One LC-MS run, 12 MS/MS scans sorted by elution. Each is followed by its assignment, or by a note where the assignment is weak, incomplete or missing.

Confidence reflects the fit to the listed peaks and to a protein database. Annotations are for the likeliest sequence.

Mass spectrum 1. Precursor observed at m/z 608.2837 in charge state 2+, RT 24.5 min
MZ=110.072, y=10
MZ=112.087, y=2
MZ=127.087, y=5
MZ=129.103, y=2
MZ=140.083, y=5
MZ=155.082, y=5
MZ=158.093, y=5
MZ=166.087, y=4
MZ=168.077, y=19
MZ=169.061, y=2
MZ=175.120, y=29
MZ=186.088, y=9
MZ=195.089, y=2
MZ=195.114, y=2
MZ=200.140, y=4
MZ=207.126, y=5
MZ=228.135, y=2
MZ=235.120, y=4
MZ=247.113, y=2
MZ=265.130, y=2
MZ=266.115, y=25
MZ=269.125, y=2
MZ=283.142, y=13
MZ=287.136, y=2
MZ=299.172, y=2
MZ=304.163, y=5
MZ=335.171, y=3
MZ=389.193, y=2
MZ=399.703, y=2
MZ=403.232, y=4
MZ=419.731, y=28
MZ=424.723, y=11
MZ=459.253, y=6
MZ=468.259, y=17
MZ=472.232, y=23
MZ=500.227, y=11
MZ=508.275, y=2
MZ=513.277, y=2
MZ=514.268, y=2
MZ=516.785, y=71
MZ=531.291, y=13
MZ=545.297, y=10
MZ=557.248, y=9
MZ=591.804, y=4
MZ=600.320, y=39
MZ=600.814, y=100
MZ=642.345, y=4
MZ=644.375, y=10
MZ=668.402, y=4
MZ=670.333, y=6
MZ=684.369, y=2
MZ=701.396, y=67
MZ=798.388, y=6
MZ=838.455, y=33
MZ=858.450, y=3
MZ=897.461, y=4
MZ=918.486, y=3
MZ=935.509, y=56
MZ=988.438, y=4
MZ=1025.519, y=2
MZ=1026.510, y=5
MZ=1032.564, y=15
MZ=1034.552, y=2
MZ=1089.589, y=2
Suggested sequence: unassigned

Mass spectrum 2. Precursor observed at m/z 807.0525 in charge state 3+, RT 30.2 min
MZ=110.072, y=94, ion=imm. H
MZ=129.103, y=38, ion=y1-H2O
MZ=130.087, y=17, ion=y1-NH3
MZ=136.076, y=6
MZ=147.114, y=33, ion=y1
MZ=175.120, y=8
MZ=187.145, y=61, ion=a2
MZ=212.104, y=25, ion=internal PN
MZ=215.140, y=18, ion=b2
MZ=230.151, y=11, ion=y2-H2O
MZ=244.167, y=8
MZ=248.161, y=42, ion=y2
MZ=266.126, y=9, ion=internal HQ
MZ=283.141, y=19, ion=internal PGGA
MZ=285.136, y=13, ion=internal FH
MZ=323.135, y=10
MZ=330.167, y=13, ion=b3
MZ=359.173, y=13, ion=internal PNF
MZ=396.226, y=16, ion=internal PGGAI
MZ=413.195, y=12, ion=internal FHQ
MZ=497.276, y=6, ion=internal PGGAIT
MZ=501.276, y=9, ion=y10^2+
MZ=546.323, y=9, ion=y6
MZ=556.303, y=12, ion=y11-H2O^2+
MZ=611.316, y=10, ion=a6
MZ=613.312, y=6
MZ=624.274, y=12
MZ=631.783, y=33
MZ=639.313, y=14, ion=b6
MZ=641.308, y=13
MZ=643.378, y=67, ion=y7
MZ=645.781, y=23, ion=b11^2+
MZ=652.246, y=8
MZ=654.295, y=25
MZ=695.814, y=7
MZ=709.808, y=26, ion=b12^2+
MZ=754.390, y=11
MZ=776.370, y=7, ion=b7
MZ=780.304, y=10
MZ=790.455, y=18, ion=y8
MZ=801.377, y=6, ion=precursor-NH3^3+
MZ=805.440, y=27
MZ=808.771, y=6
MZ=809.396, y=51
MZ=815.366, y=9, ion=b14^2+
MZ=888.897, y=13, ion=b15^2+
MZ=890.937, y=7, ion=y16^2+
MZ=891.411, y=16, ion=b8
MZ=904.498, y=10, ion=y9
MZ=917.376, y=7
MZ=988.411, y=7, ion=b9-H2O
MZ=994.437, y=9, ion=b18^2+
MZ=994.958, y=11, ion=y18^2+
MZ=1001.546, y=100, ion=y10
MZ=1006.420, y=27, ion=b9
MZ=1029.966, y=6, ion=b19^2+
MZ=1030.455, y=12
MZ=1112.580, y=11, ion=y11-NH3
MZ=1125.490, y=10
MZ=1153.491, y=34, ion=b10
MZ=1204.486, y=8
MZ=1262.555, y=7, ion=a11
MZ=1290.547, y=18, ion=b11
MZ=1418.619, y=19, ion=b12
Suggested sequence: TLDTAHHDDFHQPNFPGGAITK [0.75]

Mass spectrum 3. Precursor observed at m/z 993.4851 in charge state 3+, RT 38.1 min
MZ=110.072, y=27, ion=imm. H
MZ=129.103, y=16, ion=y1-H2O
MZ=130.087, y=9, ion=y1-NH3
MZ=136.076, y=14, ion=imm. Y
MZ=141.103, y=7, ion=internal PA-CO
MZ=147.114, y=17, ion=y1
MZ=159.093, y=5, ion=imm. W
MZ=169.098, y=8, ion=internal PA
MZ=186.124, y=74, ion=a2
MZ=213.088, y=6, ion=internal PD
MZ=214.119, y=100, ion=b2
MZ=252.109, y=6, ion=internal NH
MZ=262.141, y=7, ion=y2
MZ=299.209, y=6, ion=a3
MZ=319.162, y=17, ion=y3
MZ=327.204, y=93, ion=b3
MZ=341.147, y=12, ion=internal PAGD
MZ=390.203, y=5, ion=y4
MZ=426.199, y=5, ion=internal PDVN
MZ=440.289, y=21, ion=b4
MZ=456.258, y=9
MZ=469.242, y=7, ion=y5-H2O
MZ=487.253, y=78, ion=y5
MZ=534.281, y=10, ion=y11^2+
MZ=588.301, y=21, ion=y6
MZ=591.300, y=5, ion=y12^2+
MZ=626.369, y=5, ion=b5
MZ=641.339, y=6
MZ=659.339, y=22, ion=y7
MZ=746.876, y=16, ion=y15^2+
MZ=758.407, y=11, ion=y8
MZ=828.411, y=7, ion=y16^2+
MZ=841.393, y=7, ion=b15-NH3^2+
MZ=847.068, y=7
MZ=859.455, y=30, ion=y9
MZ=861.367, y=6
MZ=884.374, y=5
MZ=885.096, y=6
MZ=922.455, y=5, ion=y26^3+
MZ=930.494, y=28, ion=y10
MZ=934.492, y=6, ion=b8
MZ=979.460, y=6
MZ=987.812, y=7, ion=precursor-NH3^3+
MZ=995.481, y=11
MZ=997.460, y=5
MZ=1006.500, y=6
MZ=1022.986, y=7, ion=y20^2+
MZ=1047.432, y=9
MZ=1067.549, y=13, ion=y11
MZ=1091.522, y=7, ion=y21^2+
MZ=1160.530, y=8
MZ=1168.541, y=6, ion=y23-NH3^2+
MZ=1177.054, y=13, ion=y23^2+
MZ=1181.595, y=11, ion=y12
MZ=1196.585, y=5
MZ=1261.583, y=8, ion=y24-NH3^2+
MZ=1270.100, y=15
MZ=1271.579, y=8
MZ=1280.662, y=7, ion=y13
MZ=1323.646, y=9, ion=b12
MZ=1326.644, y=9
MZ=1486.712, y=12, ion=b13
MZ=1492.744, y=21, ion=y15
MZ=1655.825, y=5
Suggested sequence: NVIIWGNHSSSQYPDVNHATVATPAGDK [0.99]

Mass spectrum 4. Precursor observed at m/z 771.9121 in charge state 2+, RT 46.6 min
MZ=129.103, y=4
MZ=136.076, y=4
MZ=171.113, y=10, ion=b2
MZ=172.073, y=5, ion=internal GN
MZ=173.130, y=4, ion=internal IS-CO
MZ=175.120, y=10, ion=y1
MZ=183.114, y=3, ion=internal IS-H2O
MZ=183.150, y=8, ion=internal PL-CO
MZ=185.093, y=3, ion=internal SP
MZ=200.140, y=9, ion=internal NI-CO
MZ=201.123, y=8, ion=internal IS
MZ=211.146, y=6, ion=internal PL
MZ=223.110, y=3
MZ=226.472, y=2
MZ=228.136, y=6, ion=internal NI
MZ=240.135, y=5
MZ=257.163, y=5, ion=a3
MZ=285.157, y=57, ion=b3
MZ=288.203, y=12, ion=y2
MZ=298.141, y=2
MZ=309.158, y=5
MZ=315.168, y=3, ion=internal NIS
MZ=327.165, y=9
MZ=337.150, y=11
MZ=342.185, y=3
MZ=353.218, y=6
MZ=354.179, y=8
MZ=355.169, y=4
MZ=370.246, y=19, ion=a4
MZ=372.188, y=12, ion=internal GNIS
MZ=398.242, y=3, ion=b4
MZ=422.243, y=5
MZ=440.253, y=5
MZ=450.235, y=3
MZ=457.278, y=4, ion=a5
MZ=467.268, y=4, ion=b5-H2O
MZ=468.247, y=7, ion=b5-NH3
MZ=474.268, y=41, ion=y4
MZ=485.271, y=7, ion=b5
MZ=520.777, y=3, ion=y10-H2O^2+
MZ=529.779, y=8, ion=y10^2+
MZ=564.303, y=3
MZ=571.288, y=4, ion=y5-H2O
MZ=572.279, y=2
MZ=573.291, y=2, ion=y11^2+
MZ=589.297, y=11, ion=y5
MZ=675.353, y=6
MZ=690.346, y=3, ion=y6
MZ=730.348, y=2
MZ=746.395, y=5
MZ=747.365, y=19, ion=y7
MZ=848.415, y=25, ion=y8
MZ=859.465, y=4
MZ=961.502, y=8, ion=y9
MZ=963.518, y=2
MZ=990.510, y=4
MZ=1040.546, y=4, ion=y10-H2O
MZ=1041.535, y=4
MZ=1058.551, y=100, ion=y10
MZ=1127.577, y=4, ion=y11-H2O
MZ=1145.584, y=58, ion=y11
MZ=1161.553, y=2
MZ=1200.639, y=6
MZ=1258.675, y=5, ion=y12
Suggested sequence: LGNISPLTGTN[Deamidated]GEIR [0.99]

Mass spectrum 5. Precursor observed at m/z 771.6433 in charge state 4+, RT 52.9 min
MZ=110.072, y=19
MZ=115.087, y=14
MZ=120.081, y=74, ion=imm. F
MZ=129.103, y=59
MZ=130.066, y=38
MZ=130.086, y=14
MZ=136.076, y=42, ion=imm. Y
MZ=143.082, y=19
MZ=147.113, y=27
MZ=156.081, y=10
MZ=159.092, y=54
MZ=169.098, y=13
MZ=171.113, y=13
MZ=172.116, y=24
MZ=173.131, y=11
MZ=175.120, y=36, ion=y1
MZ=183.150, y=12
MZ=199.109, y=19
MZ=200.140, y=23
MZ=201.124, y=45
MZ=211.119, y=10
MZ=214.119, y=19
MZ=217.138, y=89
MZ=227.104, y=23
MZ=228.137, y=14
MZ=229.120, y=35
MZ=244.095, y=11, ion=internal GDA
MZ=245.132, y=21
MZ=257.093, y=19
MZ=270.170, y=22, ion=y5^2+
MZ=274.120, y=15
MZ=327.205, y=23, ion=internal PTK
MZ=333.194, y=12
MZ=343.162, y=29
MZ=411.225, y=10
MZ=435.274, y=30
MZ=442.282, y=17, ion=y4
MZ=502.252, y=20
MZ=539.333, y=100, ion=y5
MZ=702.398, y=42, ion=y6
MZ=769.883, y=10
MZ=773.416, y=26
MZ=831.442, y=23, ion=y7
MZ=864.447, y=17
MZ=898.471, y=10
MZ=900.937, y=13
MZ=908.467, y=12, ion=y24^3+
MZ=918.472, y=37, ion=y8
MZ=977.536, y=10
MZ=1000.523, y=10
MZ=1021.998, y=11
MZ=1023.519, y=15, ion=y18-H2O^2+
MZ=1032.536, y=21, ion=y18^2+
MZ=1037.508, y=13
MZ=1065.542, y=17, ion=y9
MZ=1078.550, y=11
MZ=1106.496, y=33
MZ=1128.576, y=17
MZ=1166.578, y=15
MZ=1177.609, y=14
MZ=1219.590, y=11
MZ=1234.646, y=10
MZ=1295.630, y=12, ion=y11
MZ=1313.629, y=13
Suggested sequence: NGDAGMVKMIPTKPM[Oxidation]VVETFSEYPPLGR at M+3 [0.65]; else N[Deamidated]GDAGMVKMIPTKPM[Oxidation]VVETFSEYPPLGR at M+2 [0.10]
A deamidated peptide is hard to tell from a heavier isotope of the unmodified one.

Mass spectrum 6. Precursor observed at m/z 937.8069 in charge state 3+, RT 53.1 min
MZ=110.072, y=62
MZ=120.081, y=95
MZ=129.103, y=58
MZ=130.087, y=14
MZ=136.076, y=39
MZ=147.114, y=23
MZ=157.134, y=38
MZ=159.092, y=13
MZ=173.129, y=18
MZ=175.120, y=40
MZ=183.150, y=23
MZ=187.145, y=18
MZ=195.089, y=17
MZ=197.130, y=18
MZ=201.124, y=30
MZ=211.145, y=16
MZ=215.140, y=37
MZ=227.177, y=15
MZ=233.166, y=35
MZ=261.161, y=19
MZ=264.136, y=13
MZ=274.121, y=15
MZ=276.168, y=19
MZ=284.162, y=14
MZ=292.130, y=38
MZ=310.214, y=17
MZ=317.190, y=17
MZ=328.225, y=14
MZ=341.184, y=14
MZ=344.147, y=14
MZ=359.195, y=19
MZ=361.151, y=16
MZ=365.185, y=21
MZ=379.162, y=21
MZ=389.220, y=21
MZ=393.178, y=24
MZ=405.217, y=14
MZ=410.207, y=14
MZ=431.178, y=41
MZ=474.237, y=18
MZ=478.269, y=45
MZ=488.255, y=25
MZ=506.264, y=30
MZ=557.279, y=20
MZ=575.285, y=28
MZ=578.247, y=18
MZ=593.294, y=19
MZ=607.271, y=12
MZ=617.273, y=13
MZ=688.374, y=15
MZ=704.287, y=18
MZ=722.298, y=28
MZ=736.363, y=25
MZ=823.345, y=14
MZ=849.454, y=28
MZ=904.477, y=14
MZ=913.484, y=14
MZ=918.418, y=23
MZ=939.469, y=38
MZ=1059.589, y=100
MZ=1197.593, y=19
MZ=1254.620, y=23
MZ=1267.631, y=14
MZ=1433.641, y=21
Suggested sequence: no peptide assigned

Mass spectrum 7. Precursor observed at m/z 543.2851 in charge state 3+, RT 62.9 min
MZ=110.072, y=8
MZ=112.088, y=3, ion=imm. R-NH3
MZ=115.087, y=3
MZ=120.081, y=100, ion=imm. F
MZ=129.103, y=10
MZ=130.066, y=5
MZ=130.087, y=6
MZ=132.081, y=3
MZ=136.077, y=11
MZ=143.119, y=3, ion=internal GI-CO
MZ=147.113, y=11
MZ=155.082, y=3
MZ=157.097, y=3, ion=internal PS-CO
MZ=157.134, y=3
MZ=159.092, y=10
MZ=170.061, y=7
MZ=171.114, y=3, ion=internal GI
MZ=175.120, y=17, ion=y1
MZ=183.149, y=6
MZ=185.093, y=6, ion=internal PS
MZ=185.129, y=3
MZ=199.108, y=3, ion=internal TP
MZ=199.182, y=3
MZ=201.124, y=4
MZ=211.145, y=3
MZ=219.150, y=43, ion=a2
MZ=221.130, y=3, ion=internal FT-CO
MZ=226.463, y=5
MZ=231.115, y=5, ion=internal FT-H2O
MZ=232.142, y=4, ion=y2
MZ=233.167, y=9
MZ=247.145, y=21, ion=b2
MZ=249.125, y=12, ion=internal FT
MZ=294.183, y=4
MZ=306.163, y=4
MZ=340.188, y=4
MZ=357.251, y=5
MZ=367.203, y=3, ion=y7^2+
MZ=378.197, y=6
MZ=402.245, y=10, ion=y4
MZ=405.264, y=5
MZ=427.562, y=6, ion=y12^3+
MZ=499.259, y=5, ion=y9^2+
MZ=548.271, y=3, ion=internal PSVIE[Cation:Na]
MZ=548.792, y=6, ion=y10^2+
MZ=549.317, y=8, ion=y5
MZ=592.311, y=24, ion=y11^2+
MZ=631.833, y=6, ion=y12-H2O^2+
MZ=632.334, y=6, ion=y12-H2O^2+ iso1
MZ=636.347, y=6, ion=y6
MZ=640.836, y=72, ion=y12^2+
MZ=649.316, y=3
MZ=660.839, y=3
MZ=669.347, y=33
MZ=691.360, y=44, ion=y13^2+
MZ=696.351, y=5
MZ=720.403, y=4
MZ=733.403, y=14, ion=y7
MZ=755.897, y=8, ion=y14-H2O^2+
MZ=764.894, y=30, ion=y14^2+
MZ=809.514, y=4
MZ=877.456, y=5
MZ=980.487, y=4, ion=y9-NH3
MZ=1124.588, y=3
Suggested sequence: VFTPSVIEPSFGIGR plus a sodium ion in place of a proton (+21.982 Da), site not determined [0.90]

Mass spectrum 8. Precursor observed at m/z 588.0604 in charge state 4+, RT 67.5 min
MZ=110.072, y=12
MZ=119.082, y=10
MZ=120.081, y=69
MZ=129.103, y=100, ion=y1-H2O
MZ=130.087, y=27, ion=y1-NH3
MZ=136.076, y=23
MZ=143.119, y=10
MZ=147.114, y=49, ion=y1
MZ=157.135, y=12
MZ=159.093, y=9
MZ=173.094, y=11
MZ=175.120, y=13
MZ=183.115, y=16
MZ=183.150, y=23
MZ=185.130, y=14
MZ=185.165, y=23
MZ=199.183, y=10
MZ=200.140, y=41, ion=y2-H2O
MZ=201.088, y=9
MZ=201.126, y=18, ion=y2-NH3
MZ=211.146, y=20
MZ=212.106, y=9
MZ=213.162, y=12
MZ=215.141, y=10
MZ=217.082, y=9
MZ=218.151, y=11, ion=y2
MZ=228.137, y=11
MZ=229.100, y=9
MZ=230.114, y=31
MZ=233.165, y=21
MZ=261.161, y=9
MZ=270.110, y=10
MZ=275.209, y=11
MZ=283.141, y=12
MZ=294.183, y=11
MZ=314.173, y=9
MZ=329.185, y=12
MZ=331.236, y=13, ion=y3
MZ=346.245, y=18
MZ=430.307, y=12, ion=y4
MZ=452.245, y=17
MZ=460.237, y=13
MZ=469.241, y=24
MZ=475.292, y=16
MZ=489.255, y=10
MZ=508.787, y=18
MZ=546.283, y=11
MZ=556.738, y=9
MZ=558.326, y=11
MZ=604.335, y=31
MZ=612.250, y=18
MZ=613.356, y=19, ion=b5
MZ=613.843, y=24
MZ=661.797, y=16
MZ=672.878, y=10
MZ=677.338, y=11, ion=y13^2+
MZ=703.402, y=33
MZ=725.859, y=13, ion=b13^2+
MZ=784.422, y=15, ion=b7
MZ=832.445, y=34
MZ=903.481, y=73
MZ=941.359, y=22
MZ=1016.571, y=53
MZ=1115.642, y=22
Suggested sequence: KLEELGNVLTSLDPGDSIVIAK with a calcium ion in place of two protons (+37.947 Da) (unlocalised) [0.40]

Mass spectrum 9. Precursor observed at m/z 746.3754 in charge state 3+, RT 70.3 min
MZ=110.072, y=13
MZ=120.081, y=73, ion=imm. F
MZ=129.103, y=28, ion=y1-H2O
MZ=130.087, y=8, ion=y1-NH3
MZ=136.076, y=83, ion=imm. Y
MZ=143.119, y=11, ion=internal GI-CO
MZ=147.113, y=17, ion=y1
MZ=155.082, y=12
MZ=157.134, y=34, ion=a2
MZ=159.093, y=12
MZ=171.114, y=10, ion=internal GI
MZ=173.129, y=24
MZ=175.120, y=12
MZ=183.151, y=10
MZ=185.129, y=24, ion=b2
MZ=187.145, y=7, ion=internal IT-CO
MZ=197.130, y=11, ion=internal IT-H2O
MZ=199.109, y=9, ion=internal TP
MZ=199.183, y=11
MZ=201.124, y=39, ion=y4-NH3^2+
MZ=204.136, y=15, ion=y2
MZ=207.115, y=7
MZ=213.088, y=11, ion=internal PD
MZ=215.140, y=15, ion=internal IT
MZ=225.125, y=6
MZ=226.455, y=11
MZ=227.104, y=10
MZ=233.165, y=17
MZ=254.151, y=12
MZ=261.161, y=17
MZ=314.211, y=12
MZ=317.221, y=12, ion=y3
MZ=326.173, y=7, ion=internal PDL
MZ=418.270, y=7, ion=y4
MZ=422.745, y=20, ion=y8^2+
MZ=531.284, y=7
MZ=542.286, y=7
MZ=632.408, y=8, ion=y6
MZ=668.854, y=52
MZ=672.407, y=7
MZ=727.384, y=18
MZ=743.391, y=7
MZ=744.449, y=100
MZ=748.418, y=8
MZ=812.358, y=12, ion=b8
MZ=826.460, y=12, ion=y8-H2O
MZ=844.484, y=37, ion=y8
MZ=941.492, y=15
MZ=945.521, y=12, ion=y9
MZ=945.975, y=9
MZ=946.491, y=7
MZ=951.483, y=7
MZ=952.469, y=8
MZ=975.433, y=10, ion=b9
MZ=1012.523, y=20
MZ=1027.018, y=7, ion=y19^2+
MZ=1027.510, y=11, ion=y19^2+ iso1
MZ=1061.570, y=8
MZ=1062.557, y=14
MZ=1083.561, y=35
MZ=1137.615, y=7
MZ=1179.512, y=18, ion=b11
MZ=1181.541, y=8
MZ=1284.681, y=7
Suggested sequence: LAYGGAQEYFGITPDLTTLGK, carrying a sodium ion in place of a proton (+21.982 Da) at an undetermined site [0.90]

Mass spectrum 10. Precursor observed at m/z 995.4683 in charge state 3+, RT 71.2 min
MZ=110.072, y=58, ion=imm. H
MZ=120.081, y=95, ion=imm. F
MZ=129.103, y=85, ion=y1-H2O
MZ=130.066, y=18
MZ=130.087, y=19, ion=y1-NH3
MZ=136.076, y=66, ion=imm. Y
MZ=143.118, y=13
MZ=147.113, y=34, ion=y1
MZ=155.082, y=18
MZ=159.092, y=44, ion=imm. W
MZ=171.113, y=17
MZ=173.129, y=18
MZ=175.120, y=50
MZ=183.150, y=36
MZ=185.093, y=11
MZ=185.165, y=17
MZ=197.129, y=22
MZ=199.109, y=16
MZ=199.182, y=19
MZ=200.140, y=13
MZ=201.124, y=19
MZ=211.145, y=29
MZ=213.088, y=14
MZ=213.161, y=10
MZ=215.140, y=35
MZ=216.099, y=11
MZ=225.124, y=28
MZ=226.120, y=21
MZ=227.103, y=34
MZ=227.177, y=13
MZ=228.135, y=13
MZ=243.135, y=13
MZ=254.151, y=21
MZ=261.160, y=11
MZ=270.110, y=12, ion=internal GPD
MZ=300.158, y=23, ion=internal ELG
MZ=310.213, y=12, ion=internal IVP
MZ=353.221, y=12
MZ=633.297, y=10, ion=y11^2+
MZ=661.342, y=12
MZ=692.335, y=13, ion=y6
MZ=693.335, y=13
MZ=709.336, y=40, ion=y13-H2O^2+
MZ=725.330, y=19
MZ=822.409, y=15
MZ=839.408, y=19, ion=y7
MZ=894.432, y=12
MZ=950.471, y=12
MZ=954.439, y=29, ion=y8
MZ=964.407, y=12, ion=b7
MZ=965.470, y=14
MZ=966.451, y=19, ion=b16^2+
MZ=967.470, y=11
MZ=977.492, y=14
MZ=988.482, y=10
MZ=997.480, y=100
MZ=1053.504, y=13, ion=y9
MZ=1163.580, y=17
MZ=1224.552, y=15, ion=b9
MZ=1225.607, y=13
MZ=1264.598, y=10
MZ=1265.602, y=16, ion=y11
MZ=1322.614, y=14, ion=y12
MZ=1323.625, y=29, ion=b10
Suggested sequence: WFDTNYHFIVPELGPDVN[Deamidated]FSYASHK [0.90]

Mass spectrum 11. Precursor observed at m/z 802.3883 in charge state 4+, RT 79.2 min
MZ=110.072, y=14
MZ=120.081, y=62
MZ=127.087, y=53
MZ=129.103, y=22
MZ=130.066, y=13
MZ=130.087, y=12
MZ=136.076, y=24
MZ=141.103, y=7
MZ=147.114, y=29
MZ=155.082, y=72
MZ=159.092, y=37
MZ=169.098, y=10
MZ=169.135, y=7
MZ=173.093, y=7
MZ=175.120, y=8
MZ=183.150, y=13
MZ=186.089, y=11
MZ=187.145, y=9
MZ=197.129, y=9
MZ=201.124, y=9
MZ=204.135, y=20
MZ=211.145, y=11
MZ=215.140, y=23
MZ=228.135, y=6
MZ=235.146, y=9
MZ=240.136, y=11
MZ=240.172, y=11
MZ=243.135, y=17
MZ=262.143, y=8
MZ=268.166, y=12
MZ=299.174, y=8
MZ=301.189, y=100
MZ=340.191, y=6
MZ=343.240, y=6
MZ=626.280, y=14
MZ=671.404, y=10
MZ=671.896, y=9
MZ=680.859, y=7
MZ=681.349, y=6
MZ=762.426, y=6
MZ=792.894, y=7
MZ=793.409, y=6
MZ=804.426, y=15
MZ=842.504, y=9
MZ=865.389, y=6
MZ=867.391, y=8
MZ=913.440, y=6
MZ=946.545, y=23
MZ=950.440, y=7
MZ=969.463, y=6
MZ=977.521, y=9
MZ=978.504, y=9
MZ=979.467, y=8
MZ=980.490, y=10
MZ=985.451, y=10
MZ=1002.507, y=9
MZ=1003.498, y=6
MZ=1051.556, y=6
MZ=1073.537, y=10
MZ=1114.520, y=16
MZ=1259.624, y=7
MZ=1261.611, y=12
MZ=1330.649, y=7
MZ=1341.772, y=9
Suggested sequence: no reliable match

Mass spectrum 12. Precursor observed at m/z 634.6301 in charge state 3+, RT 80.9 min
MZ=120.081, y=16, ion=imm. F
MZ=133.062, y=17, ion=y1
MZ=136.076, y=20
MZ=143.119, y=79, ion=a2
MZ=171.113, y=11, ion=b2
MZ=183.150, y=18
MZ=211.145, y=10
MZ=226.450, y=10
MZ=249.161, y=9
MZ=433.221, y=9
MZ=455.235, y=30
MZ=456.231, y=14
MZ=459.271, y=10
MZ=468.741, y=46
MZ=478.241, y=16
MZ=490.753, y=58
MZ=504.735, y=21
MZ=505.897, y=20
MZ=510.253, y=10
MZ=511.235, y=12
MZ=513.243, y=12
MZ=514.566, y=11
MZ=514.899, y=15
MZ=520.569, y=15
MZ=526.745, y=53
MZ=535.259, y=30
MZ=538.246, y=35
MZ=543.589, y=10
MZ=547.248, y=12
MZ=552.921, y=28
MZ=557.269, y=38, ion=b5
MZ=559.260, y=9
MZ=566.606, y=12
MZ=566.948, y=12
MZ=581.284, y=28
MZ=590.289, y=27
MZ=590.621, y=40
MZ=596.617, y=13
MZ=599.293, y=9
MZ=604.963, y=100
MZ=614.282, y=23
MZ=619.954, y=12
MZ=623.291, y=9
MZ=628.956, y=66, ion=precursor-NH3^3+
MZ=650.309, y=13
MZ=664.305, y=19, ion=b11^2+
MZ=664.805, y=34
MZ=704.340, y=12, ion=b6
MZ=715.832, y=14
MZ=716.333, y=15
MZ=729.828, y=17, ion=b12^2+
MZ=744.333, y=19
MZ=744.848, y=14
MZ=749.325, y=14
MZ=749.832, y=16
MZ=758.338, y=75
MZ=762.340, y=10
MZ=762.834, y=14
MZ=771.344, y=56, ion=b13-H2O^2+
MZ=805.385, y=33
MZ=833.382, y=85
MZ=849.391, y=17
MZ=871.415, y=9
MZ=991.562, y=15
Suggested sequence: GIDRDFEPVLFMTPLN, carrying a calcium ion in place of two protons (+37.947 Da) at an undetermined site [0.40]

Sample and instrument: Enzyme: trypsin. Fragmentation mode: HCD.